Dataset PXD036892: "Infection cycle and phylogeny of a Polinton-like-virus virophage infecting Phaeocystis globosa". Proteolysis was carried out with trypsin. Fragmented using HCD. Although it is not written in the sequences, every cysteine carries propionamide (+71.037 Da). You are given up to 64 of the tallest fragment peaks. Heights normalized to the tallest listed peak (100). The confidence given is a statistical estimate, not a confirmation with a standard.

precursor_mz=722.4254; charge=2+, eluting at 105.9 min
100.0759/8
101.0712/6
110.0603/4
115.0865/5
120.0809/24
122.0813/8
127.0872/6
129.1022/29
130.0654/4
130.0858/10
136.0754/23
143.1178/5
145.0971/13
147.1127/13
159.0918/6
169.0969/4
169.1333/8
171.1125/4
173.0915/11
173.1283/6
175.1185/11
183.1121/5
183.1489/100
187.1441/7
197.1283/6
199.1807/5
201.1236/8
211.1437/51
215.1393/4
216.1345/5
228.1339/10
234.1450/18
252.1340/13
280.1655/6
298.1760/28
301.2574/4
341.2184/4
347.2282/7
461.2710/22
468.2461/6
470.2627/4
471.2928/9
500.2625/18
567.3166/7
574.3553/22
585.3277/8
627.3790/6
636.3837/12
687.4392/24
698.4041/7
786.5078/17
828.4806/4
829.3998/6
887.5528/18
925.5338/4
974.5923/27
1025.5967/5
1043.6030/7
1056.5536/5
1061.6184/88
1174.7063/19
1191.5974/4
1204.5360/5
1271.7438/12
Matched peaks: {"183.1489": "internal PL-CO", "1061.6184": "y10", "211.1437": "internal PL", "129.1022": "y1-H2O", "298.1760": "internal PLS", "974.5923": "y9", "687.4392": "y6", "461.2710": "y4", "574.3553": "y5", "1174.7063": "y11", "234.1450": "y2", "887.5528": "y8", "786.5078": "y7", "147.1127": "y1", "145.0971": "a2", "252.1340": "b3-H2O", "636.3837": "y12++", "1271.7438": "y12", "173.0915": "b2", "228.1339": "internal LN", "130.0858": "y1-NH3", "585.3277": "internal PLSSTV", "201.1236": "internal LS", "347.2282": "y3", "1043.6030": "y10-H2O", "627.3790": "y12-H2O++", "173.1283": "internal LS-CO", "280.1655": "internal PLS-H2O", "183.1121": "internal LS-H2O", "216.1345": "y2-H2O", "470.2627": "b5", "341.2184": "internal ILN"}
Rank 1: ATPLSSTVILNLSK
Confidence: near certain
Close rivals: none
Theoretical neutral mass: 1442.8344 Da
Precursor error: +1.2 ppm
Backbone bonds with an ion: 12 of 13
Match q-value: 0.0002
Protein match: DNA sliding clamp PCNA (PANT1444_LOCUS20994, A0A7S0NGB5)
Residues whose order the peaks leave open: A1-T2